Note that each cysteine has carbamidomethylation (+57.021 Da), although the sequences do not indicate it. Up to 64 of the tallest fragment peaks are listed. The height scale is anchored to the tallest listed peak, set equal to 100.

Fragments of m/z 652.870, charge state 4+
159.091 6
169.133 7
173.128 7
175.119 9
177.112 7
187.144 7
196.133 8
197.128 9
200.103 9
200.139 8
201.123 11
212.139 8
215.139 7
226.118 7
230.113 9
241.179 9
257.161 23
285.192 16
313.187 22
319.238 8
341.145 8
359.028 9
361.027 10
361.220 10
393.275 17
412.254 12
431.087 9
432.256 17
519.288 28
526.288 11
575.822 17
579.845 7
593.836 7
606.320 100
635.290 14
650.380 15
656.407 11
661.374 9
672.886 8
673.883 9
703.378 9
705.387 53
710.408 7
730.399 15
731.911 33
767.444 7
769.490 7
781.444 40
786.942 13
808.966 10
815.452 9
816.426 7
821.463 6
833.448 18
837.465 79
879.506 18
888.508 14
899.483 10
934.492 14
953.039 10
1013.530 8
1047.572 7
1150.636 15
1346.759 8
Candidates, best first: {"AAGIVPVGHRDLIYVLTQVSSAVSR": "almost certain, 99%"}
Mods: none; Molecular formula: C116H194N34O34; Theoretical neutral mass: 2607.4497 Da; Explained intensity: 52%; Protein: HECT-type E3 ubiquitin transferase (HUWE1, X2JF73); Measured neutral mass: 2607.451 Da; Residues whose order the peaks leave open: A1-G3, P6-L12, V23-S24
Peak labels:
159.091 6 ?
169.133 7 VP-CO internal
173.128 7 ?
175.119 9 y1
177.112 7 ?
187.144 7 LT-CO internal
196.133 8 ?
197.128 9 VP internal
200.103 9 b3
200.139 8 ?
201.123 11 ?
212.139 8 ?
215.139 7 LT internal
226.118 7 ?
230.113 9 TQ internal
241.179 9 ?
257.161 23 ?
285.192 16 a4
313.187 22 b4
319.238 8 ?
341.145 8 ?
359.028 9 ?
361.027 10 ?
361.220 10 y3
393.275 17 ?
412.254 12 b5
431.087 9 ?
432.256 17 y4
519.288 28 y5
526.288 11 ?
575.822 17 ?
579.845 7 ?
593.836 7 b12^2
606.320 100 y6
635.290 14 ?
650.380 15 b13^2
656.407 11 ?
661.374 9 ?
672.886 8 ?
673.883 9 ?
703.378 9 ?
705.387 53 y7
710.408 7 ?
730.399 15 ?
731.911 33 b14^2
767.444 7 ?
769.490 7 ?
781.444 40 b15^2
786.942 13 ?
808.966 10 ?
815.452 9 ?
816.426 7 y8-NH3
821.463 6 ?
833.448 18 y8
837.465 79 ?
879.506 18 b17-H2O^2
888.508 14 b17^2
899.483 10 ?
934.492 14 y9
953.039 10 ?
1013.530 8 ?
1047.572 7 y10
1150.636 15 ?
1346.759 8 ?

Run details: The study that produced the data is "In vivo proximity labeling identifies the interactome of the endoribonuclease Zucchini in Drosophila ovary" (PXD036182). The sample was sourced from Drosophila melanogaster. Peptides were generated by digestion with trypsin. Instrument and fragmentation method: Orbitrap Eclipse, HCD.